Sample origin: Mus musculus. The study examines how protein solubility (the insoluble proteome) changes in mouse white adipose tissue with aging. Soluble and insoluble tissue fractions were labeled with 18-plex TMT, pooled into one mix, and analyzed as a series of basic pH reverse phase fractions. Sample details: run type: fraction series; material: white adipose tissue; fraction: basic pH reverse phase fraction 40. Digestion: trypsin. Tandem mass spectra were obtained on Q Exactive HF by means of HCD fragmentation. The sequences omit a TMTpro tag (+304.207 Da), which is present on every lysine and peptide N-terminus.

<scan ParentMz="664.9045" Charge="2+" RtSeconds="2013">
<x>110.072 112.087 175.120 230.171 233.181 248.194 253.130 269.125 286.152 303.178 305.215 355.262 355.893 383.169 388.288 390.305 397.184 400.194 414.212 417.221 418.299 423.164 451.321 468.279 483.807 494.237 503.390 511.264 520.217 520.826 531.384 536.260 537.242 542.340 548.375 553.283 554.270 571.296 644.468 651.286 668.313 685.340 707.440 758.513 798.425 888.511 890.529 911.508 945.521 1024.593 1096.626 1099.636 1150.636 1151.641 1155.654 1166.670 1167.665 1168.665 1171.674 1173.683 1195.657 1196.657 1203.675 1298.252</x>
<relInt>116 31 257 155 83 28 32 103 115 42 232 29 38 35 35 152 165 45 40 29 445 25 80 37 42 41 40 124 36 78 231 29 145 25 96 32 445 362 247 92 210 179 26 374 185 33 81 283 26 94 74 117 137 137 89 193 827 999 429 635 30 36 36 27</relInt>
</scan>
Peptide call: LLLNPGNQR
Est. probability: 99%
Other candidates: n/a
Calculated mass: 1327.7897 Da; Intensity explained: 43%; Source protein: Tyrosine-protein kinase Yes (Yes1, Q04736); Position in protein: 169-177; Neutral mass: 1327.794 Da
Peak labels:
112.09,immonium R-NH3
175.12,y1
269.13,int NPG
286.15,y5²⁺
303.18,y2
305.22,whole tag
383.17,int NPGN
390.31,a1
397.18,int PGNQ
400.19,y3-NH3
417.22,y3
418.30,b1
503.39,a2
531.38,b2
554.27,y5-NH3
571.30,y5
644.47,b3
668.31,y6-NH3
685.34,y6
758.51,b4
798.43,y7
911.51,y8